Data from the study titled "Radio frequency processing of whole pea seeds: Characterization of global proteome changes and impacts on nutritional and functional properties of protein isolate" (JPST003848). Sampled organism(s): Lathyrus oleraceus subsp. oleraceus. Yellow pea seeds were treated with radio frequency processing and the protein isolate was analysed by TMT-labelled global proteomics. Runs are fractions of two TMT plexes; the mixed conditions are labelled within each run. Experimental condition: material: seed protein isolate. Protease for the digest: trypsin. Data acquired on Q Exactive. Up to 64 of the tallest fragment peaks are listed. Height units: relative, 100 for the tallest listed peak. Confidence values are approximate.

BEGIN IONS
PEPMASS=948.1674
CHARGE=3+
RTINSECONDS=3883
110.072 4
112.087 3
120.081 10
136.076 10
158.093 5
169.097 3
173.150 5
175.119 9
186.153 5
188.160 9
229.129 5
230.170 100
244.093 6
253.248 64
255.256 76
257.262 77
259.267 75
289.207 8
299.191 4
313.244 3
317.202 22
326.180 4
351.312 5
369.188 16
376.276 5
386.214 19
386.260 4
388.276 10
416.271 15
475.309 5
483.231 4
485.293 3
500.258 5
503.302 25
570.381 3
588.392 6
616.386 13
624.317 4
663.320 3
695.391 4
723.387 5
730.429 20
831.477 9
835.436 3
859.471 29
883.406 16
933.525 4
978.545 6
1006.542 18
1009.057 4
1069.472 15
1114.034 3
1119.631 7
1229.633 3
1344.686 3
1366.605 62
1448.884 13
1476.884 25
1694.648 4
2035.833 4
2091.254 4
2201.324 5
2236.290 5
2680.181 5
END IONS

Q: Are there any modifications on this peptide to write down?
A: Yes, it bears a TMT 6/10/11-plex tag on the N-terminus and a TMT 6/10/11-plex tag on K9.

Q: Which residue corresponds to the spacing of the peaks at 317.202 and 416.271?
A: The gap is 99.069, which matches valine (V), residue mass 99.068.

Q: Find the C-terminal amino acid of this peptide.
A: Arginine (R)

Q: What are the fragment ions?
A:
175.119,y1 +R
386.214,y4 +PGG
500.258,y5 +N
663.320,y6 +Y
883.406,y8 +GY
1069.472,y10 +GE
1366.605,y13 +PAE
317.202,b1 +(tmt)-S
416.271,b2 +V
503.302,b3 +S
616.386,b4 +I
730.429,b5 +N
859.471,b6 +E
1006.542,b7 +F
1119.631,b8 +L
1476.884,b9 +K(tmt)
1009.057,b15++
158.093,y1-NH3
369.188,y4-NH3
483.231,y5-NH3
485.293,b3-H2O
289.207,a1
388.276,a2
475.309,a3
588.392,a4
831.477,a6
978.545,a7
1448.884,a9
169.097,internal PA
244.093,internal NE
112.087,Imm-R-NH3
120.081,Imm-F
136.076,Imm-Y
230.170,tag ion

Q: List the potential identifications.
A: (tmt)-SVSINEFLK(tmt)PAEGEGYYNPGGR
Certainty: very high
Lower-ranked matches: none in contention

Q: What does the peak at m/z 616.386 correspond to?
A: m/z 616.386 is labelled b4, which refers to the first 4 residues (SVSI), charge 1+.

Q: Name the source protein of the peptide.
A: Hyaluronan/mRNA-binding protein domain-containing protein (KIW84_033284, A0A9D4XWH1, Pisum sativum), residues 304 to 325.

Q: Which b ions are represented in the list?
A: b1, b2, b3, b4, b5, b6, b7, b8, b9 and b15.